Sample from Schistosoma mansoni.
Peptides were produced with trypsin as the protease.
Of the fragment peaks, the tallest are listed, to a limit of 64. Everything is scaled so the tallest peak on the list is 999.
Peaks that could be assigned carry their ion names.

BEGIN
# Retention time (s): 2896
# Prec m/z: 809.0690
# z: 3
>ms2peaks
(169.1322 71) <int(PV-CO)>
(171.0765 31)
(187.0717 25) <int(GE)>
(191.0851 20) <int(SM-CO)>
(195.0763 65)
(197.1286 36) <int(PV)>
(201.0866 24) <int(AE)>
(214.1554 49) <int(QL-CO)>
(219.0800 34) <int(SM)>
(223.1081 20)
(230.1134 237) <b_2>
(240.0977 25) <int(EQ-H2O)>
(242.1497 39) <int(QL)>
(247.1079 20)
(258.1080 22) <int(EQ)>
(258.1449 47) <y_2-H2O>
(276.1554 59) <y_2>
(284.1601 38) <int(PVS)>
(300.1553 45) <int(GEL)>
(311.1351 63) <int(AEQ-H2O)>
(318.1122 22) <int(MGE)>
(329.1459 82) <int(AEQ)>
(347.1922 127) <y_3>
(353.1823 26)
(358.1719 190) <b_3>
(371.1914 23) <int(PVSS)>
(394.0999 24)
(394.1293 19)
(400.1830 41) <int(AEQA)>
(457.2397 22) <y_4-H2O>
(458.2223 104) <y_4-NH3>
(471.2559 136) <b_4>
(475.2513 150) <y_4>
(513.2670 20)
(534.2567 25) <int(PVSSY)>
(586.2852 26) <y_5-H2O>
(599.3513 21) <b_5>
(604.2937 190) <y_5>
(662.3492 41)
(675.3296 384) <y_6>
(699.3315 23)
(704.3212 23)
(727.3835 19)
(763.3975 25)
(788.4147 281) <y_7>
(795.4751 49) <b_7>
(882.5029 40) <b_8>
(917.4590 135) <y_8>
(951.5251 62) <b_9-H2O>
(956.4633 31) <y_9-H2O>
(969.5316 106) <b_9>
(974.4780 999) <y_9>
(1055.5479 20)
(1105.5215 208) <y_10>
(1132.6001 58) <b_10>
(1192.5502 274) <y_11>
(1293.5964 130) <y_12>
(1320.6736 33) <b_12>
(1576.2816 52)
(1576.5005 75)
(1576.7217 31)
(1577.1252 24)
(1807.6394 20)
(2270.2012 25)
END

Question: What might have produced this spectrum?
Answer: TQQLKPVSSYTSMGELAEQAEK
Assignment confidence: 99%

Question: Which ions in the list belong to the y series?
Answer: y2, y3, y4, y5, y6, y7, y8, y9, y10, y11 and y12.

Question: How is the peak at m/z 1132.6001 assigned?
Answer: m/z: 1132.6001 | Ion: b_10 | Description: the first 10 residues (TQQLKPVSSY), charge 1+

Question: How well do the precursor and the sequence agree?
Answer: Computed m/z 809.0687, giving +0.4 ppm error.